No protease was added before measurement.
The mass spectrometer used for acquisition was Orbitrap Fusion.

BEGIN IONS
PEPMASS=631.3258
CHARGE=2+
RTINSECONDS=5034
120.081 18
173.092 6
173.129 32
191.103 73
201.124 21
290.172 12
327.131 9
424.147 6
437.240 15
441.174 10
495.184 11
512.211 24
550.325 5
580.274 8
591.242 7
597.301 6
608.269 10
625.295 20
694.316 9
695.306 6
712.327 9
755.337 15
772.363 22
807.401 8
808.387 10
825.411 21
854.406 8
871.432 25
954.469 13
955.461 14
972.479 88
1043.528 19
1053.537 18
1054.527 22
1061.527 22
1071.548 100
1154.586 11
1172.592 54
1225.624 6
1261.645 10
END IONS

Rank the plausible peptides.
SLPDNNALFVTA (prob. 0.99)

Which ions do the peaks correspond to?
y2: 191.103
y3: 290.172
y4: 437.240
y5: 550.325
y10: 1061.527
b2: 201.124
b7: 712.327
b8: 825.411
b9: 972.479
b10: 1071.548
b11: 1172.592
y2-H2O: 173.092
b7-H2O: 694.316
b7-NH3: 695.306
b8-H2O: 807.401
b8-NH3: 808.387
b9-H2O: 954.469
b9-NH3: 955.461
b10-H2O: 1053.537
b10-NH3: 1054.527
b11-H2O: 1154.586
a2: 173.129
p: 1261.645
int(PDN): 327.131
int(PDNN): 441.174
int(PDNNA): 512.211
int(PDNNAL): 625.295
imm(F): 120.081

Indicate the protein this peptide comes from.
Diphosphoinositol polyphosphate phosphohydrolase 2 (NUDT4, Q9NZJ9), residues 158 to 169 (shared; other genes: 1).

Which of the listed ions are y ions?
y2, y3, y4, y5 and y10.

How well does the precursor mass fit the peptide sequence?
Referenced to the computed m/z of 631.3248, the error is +1.6 ppm.